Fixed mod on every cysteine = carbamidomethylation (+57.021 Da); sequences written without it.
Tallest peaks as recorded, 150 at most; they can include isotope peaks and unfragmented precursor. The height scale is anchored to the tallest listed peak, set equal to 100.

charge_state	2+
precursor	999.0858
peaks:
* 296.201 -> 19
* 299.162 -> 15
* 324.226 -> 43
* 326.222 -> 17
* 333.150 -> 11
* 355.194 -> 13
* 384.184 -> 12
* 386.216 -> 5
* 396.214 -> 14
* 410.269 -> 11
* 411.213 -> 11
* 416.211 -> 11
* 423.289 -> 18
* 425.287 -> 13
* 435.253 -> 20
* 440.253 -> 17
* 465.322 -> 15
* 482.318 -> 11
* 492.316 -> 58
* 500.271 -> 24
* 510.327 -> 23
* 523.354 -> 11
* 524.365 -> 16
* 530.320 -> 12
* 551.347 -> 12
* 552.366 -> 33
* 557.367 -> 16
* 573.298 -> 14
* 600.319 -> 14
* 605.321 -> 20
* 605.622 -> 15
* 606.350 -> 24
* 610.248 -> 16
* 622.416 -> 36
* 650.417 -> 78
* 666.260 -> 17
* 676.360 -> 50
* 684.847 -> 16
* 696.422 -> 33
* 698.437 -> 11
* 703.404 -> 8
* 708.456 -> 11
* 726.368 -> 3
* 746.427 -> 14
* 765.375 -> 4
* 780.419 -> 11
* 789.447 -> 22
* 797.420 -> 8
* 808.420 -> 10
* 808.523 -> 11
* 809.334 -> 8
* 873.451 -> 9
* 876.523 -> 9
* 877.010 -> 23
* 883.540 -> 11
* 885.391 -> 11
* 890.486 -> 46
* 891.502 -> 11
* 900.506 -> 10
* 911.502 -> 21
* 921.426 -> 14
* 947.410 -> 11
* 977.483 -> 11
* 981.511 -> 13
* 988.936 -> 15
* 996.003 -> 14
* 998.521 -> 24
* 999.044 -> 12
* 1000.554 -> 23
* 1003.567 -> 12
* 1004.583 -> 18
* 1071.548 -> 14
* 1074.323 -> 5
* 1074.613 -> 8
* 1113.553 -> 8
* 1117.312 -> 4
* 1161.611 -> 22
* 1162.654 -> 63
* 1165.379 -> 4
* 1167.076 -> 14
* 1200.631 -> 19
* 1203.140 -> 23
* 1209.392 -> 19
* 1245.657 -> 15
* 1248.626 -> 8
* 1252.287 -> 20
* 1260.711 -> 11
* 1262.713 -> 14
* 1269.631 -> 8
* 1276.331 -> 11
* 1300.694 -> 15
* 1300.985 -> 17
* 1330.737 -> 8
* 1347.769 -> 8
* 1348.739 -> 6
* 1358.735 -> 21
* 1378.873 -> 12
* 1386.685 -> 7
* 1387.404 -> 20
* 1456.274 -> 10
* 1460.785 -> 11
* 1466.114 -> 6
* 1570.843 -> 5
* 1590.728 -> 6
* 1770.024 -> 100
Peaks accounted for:
324.226 → int. PLL
510.327 → int. PLLVS
523.354 → a5+
551.347 → b5+
605.321 → y5+
650.417 → b6+
676.360 → y6+
789.447 → y7+
873.451 → y8-NH3+
876.523 → y17-H2O++
877.010 → y17-NH3++
890.486 → y8+
1003.567 → y9+
1074.613 → y10+
1260.711 → y12+
1330.737 → y13-NH3+
1347.769 → y13+
1770.024 → y17+
Top hit: VQPLLVSVSALTLATETVR
ID confidence: secure, 99%
PTMs: none | Monoisotopic mass: 1996.1568 Da | Explained intensity: 27% | Backbone bonds with an ion: 10 of 18 | Protein: T-complex protein 1 subunit delta (Cct4, P80315) | Position in protein: 509-527 | Cleavage: one end was not made by the enzyme | Order not fixed by the main ion series: V1-Q2, P3-L5, V8-S9, T15-R19

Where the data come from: The sample originates from Mus musculus. The sample: material: sperm from caudal epididymis; time: 8 weeks old; multiplexed genotypes: Tmem232 knockout and wild type. enzyme=trypsin. The spectra were recorded on timsTOF Pro. Multiply charged fragments may be listed at their singly charged m/z, since the data were charge-deconvoluted.